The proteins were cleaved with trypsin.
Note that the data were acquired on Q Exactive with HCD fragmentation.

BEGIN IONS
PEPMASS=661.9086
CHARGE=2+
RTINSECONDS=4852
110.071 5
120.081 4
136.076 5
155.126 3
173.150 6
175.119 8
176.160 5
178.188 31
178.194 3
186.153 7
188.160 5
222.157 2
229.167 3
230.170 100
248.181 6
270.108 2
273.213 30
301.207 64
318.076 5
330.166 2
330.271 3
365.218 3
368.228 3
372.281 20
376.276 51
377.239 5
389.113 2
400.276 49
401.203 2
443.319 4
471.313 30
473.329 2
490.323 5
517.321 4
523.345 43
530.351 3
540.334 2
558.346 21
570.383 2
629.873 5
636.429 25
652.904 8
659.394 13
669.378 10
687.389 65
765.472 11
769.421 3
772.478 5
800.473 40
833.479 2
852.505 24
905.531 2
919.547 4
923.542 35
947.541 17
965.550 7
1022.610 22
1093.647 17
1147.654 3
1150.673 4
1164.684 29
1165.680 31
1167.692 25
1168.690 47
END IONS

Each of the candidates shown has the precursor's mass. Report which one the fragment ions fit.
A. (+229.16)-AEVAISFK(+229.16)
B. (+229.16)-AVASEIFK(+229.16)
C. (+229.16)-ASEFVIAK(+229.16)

B
Count of matched b and y ions: 6 for A, 14 for B and 4 for C.

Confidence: 99%
Peaks accounted for: 376.276 [y1], 523.345 [y2], 636.429 [y3], 765.472 [y4], 852.505 [y5], 923.542 [y6], 1022.610 [y7], 301.207 [b1], 400.276 [b2], 471.313 [b3], 558.346 [b4], 687.389 [b5], 800.473 [b6], 947.541 [b7], 905.531 [y6-H2O], 540.334 [b4-H2O], 669.378 [b5-H2O], 273.213 [a1], 372.281 [a2], 443.319 [a3], 530.351 [a4], 659.394 [a5], 772.478 [a6], 919.547 [a7], 652.904 [precursor-H2O++], 330.166 [SEI internal], 401.203 [ASEI internal], 120.081 [immonium F], 230.170 [tag ion]